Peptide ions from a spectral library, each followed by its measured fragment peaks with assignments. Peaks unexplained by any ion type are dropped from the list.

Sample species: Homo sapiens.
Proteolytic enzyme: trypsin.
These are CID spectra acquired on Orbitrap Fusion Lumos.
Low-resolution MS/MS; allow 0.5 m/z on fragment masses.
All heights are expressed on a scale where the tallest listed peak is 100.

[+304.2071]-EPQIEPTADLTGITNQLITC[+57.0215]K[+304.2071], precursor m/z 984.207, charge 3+
1770.9 (5) b14; 1670.8 (5) b13 13C; 1669.8 (19) b13; 1499.7 (10) b11; 1451.8 (6) y10
1399.6 (4) b10 13C; 1398.6 (10) b10; 1285.7 (8) b9; 1282.5 (5) y8 13C; 1281.6 (18) y8
1264.6 (4) y8-NH3; 1259.2 (7) y20++; 1241.7 (12) b20-H2O++; 1170.7 (31) b19++; 1120.2 (47) b18++
1111.4 (9) b18-H2O++ or b18-NH3++; 1066.4 (8) y6; 1063.6 (100) b17++; 1054.9 (13) b17-H2O++ or b17-NH3++; 1025.5 (5) y16++
1007.1 (32) b16++; 939.6 (4) y5 13C; 938.5 (17) y5; 933.9 (4) b15-H2O++; 901.5 (35) b5
885.9 (10) b14++; 835.4 (11) b13++; 825.4 (29) y4; 772.3 (16) b4; 769.9 (27) b12-H2O++
750.4 (8) b11++; 741.3 (6) b11-H2O++; 726.6 (4) y10++; 713.3 (7) y3 13C; 712.3 (73) y3
699.9 (4) b10++; 612.2 (4) y2 13C; 611.2 (29) y2; 451.3 (32) y1; 434.2 (21) b1
Confidence: near certain, 99%

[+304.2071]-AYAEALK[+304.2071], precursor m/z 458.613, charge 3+
811.4 (7) b5 13C; 810.3 (31) b5; 740.4 (3) b4 13C; 739.3 (13) b4; 635.4 (2) y3
610.1 (2) b3; 565.5 (3) y2 13C; 564.3 (19) y2; 462.3 (3) b6++; 452.5 (10) y1 13C
451.3 (100) y1; 405.8 (100) b5++; 370.3 (20) b4++; 318.2 (6) y3++; 282.7 (12) y2++
Confidence: near certain, 98%

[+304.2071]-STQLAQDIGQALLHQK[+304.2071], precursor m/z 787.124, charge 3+
1643.8 (12) b13; 1417.7 (7) b11; 1161.6 (12) b8; 1048.6 (34) b7; 955.0 (35) b15++
942.4 (10) y5; 890.7 (20) b14++; 805.3 (7) b5; 781.2 (11) precursor-H2O+++; 778.4 (11) y11++
765.9 (22) b12++; 756.7 (8) b12-H2O++; 734.3 (9) b4; 716.4 (43) y3; 709.4 (100) b11++
656.4 (37) y9++; 599.8 (16) y8++; 581.3 (18) b8++; 580.1 (10) y2 13C; 579.2 (35) y2
471.7 (10) y5++; 451.2 (31) y1
Confidence: near certain, 99%

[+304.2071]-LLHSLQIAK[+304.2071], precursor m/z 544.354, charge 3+
876.5 (2) y5; 868.4 (4) b5; 764.4 (2) y4 13C; 763.4 (13) y4; 755.3 (3) b4
636.5 (3) y3 13C; 635.4 (27) y3; 590.9 (30) b8++; 555.4 (34) b7++; 538.4 (42) precursor-H2O+++
531.4 (6) b2; 523.3 (8) y2 13C; 522.3 (58) y2; 498.7 (100) b6++; 452.2 (5) y1 13C
451.2 (24) y1; 434.9 (12) b5++; 434.2 (2) y1-NH3; 425.8 (20) b5-H2O++; 382.2 (2) y4++
378.3 (18) b4++; 369.3 (12) b4-H2O++; 334.8 (7) b3++; 261.8 (3) y2++
Confidence: near certain, 99%